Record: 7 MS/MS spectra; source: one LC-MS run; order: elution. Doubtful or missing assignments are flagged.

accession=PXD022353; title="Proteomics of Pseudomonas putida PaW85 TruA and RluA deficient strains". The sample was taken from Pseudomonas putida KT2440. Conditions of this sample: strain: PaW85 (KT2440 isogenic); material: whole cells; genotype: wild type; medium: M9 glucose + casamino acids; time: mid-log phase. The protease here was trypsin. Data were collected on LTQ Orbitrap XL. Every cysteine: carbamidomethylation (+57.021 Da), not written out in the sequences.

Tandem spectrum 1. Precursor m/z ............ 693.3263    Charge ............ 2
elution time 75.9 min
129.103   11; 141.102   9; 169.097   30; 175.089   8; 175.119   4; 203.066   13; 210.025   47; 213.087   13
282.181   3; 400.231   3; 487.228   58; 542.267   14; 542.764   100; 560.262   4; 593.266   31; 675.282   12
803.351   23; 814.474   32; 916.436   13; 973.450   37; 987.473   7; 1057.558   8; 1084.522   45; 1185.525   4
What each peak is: 175.119: y1 +R; 400.231: y3 +PQ; 560.262: y4 +C; 675.282: y5 +N[+0.9840]; 803.351: y6 +Q; 916.436: y7 +L; 987.473: y8 +A; 1084.522: y9 +P; 542.764: y9 2+; 203.066: b2 +SD; 141.102: int. PA-CO; 169.097: int. PA; 282.181: int. PAL
Best match: SDVPALQN[+0.9840]CPQR [secure]
Calculated mass: 1384.6405 Da; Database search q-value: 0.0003; Order taken from the database: S1-D2, P10-Q11

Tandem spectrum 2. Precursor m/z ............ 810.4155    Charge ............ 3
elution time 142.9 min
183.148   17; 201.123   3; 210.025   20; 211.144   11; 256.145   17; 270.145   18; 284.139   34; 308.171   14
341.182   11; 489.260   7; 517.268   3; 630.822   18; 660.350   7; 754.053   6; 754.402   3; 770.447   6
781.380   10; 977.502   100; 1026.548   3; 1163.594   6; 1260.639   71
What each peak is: no assignments
Best match: unknown

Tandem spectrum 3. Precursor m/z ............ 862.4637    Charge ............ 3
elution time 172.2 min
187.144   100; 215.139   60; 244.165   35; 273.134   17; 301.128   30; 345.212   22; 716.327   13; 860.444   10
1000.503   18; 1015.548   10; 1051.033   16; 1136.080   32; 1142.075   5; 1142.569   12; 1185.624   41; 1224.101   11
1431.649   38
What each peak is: 244.165: y2 +PK; 860.444: y8; 1000.503: y18 2+; 1051.033: y19 2+ +T; 1136.080: y21 2+ +GL; 1185.624: y22 2+ +V; 215.139: b2 +TI; 187.144: a2
Best match: TIVGLTPIRESDINSQAMTELAPK via the M+1 peak [probable]
Calculated mass: 2583.3578 Da; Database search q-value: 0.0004; Order taken from the database: T1-I2, G4-L5, P7-Q16, A17-A22, P23-K24

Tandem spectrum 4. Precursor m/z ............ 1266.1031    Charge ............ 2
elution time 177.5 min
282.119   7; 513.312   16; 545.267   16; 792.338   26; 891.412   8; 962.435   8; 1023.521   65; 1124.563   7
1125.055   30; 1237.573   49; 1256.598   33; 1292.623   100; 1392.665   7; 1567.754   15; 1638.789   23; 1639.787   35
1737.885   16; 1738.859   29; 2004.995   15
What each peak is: 545.267: y5; 1023.521: y9; 1292.623: y12 +PGD; 1567.754: y14 +FQ; 1638.789: y15 +A; 282.119: b3 +GSH; 792.338: b7; 891.412: b8 +V; 962.435: b9 +A; 1237.573: b11 +FQ; 1256.598: p-NH3 2+; 1639.787: y15 isotope
Best match: GSHPFHEVAFQPGDAFLFGPESR via the M+2 peak [probable]
Calculated mass: 2528.1873 Da; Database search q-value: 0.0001; Order taken from the database: G1-H3, P4-E7, F10-Q11, P12-D14, A15-F18, G19-R23

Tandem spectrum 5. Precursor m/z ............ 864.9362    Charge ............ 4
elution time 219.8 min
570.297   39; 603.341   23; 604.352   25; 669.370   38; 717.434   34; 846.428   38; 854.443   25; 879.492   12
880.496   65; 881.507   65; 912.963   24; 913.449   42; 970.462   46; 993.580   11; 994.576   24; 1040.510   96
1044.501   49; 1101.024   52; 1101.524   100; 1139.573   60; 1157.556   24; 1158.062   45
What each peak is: 846.428: y7; 912.963: y16 2+; 970.462: y17 2+ +D; 1101.024: y19 2+ +NF; 1157.556: y20 2+ +I; 570.297: b5; 669.370: b6 +V; 1101.524: y19 2+ isotope; 1158.062: y20 2+ isotope
Best match: ARDINVGEGEVINFDVGVTDQIEHGPFPWSR via the M+3 peak [uncertain]

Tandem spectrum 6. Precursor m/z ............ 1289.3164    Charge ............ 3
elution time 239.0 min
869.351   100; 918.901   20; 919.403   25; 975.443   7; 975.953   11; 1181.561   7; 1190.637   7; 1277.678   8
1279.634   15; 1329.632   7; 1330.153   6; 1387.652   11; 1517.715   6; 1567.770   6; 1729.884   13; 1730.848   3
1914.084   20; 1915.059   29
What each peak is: 1190.637: y10; 1277.678: y11 +S; 918.901: b15 2+; 975.443: b16 2+ +I; 919.403: b15 2+ isotope; 975.953: b16 2+ isotope
Best match: ESSYLTREELFDNDHIPVDVLISPEQVVTNYIK via the M+3 peak [uncertain]

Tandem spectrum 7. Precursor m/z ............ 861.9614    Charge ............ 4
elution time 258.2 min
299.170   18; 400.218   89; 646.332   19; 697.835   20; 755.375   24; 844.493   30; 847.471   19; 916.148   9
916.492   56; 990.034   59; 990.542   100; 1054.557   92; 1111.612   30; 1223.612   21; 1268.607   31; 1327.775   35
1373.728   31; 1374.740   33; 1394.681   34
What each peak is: 844.493: y7; 847.471: y14 2+; 990.034: y17 2+ +GEV; 1054.557: y18 2+ +E; 1373.728: y24 2+; 916.148: y24 3+; 400.218: b4; 1223.612: b12; 990.542: y8-NH3; 299.170: int. NAI
Best match: LTNAIGQPLDEALEGEVLSIVHHYPMIKDLK via the M+1 peak [uncertain]